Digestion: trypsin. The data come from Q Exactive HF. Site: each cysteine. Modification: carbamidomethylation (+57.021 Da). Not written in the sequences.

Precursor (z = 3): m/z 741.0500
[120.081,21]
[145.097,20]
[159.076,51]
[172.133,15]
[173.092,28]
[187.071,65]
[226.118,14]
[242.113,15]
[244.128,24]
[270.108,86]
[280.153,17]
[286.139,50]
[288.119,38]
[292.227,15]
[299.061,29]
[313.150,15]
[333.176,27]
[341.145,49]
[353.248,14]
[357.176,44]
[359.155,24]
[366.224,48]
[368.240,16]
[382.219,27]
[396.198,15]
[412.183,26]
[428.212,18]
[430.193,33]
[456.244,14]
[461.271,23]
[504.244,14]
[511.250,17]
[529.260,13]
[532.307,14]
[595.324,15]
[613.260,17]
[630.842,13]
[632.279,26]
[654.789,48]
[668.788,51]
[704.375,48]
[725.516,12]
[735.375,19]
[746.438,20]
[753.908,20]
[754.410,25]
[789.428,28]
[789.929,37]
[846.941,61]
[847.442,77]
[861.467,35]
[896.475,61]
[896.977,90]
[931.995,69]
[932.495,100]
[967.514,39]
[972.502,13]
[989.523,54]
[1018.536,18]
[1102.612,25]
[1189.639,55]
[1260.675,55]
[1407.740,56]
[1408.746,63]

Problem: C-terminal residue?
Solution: K, lysine.

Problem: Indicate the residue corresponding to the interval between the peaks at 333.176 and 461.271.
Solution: Here the gap is 128.095, a match for lysine (K) with its residue mass of 128.095.

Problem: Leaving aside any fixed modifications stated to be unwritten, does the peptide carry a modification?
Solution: No, there is none to report.

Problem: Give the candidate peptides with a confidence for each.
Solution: DATAAVDAVFASIQDTLAKGEK (confidence 99%)

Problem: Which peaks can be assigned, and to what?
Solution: 120.081 is immonium F, 145.097 is AT-CO internal, 159.076 is a2, 173.092 is AT internal, 187.071 is b2, 226.118 is ATA-H2O internal, 244.128 is ATA internal, 270.108 is b3-H2O, 286.139 is AVD internal, 288.119 is b3, 333.176 is y3, 341.145 is b4-H2O, 357.176 is IQD internal, 359.155 is b4, 412.183 is b5-H2O, 430.193 is b5, 461.271 is y4, 511.250 is b6-H2O, 529.260 is b6, 532.307 is y5, 595.324 is y11 2+, 630.842 is y12 2+, 704.375 is y13 2+, 735.375 is parent-NH3 3+, 746.438 is y7, 753.908 is y14 2+, 754.410 is y14 2+ 13C, 789.428 is y15 2+, 789.929 is y15 2+ 13C, 846.941 is y16 2+, 847.442 is y16 2+ 13C, 861.467 is y8, 896.475 is y17 2+, 896.977 is y17 2+ 13C, 931.995 is y18 2+, 932.495 is y18 2+ 13C, 967.514 is y19 2+, 972.502 is y9-NH3, 989.523 is y9, 1102.612 is y10, 1189.639 is y11, 1260.675 is y12, 1407.740 is y13, 1408.746 is y13 13C

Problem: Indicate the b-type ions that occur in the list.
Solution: b2, b3, b4, b5 and b6.

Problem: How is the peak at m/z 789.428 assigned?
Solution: m/z 789.428, ion y15 2+, the last 15 residues (AVFASIQDTLAKGEK), charge 2+.